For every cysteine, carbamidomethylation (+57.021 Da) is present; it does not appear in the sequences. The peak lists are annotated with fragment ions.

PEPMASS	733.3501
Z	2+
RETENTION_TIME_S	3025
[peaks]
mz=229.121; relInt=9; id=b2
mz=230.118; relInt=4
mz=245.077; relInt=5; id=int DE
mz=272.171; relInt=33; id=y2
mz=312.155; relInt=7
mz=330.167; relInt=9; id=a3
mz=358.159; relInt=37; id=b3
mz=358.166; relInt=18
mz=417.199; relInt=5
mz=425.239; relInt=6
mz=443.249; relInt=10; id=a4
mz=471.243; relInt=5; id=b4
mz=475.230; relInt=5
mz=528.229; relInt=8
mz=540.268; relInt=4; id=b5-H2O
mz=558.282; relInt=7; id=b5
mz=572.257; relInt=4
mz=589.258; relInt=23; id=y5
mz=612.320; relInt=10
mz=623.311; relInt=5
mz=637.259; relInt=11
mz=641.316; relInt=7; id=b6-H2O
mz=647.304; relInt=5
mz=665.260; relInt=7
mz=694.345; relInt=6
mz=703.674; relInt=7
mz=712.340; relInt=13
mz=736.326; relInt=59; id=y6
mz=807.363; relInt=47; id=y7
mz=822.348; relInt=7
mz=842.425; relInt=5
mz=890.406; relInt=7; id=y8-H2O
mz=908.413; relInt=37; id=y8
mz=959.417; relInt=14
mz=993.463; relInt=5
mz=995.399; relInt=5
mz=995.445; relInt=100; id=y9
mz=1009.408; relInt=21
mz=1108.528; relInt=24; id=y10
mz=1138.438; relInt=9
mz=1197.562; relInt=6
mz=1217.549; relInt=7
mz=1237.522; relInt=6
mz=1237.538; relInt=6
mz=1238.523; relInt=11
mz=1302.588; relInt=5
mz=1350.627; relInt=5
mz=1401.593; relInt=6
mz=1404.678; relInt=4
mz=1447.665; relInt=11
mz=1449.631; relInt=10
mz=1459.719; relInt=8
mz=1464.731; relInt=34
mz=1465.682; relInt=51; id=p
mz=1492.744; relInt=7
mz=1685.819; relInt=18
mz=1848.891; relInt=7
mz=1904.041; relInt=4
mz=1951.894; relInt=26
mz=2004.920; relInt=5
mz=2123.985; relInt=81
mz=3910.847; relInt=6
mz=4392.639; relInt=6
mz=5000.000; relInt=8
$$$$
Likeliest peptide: LDEISTAFDSDPR
Estimated probability: 99%
Molecular formula: C62H96N16O25
Calculated monoisotopic mass: 1464.6733 Da
Precursor mass error: +8.5 ppm
Matched intensity: 50%
Cleavages seen: 8 of 12
Stretches of unproven order: L1-D2, D9-D11, P12-R13

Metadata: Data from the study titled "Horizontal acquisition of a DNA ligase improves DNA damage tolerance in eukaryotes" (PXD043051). Organism: Adineta vaga. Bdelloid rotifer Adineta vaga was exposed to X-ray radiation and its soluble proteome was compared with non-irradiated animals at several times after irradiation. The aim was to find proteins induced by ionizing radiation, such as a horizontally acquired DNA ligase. Sample details: material: whole animal soluble protein extract. Enzymatic digestion was performed using trypsin. Instrument used: timsTOF Pro.